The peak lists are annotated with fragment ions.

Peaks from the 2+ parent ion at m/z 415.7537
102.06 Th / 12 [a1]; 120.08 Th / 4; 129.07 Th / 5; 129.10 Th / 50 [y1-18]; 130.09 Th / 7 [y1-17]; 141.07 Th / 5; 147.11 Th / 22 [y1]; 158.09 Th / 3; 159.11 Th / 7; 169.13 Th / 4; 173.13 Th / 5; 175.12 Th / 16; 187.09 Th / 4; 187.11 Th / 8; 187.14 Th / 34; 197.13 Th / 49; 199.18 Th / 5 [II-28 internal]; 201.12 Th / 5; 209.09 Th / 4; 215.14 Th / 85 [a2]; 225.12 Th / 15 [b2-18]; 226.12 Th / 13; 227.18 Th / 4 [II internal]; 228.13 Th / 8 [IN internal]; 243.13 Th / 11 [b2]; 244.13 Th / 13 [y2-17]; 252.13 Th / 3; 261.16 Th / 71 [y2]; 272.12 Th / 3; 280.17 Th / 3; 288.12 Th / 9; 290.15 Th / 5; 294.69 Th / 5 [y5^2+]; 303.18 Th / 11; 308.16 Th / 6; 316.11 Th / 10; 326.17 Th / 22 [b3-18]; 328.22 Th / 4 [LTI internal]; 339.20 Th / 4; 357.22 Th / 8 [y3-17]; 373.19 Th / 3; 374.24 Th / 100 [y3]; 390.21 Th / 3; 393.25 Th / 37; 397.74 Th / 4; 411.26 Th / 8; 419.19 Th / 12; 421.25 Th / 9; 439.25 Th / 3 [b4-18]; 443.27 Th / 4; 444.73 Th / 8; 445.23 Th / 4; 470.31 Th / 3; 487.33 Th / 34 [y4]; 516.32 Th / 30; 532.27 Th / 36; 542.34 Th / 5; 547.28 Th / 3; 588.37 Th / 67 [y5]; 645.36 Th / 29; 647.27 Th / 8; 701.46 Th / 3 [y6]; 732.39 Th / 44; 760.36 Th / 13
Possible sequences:
* ELTIINK - 0.99
Modifications: none; Precursor mass error: +2.3 ppm; Cleavages seen: 6 of 6; Taxon: Akkermansia muciniphila; Precursor neutral mass: 829.493 Da; Order taken from the database: none

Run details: The sample under study is from Akkermansia muciniphila ATCC BAA-835. Experimental condition: strain: MucT (ATCC BAA-835); material: cells; medium: basal medium; treatment: vehicle control; time: 12 h. Digest: trypsin. For these measurements the instrument was Orbitrap Exploris 480 and fragmentation was done by HCD.